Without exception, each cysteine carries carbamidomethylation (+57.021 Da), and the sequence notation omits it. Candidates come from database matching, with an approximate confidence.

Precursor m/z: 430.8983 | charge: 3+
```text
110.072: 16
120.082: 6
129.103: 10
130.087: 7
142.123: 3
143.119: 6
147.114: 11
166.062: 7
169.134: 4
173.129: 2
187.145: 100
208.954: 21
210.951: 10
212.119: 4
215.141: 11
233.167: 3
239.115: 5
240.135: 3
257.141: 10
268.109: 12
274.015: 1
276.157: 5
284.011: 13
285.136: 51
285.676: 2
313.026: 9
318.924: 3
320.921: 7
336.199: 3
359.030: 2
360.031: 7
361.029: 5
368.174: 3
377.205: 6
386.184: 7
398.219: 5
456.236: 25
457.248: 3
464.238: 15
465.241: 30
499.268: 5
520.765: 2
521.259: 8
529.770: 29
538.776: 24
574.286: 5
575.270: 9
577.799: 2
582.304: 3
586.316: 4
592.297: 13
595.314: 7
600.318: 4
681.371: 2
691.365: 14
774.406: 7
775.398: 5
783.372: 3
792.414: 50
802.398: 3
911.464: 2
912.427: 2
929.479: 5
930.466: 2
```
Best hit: TLFHTVQSTEK, 0.99
Elemental formula: C57H91N15O19; Theoretical neutral mass: 1289.6616 Da; Intensity explained: 76%; Backbone bonds with an ion: 10 of 10; Measured neutral mass: 1289.673 Da
Peak labels:
110.072  imm. H
120.082  imm. F
129.103  y1-H2O
130.087  y1-NH3
147.114  y1
187.145  a2
215.141  b2
239.115  int(HT)
257.141  int(FH-CO)
276.157  y2
285.136  int(FH)
368.174  int(FHT-H2O)
377.205  y3
386.184  int(FHT)
398.219  int(LFH)
456.236  y8-H2O^2
464.238  y4
465.241  y8^2
499.268  b4
529.770  y9-H2O^2
538.776  y9^2
574.286  y5-H2O
575.270  y5-NH3
582.304  b5-H2O
586.316  y10-H2O^2
592.297  y5
595.314  y10^2
600.318  b5
681.371  b6-H2O
691.365  y6
774.406  y7-H2O
792.414  y7
911.464  y8-H2O
929.479  y8

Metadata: The sample under study is from Homo sapiens. The fragmentation method was HCD.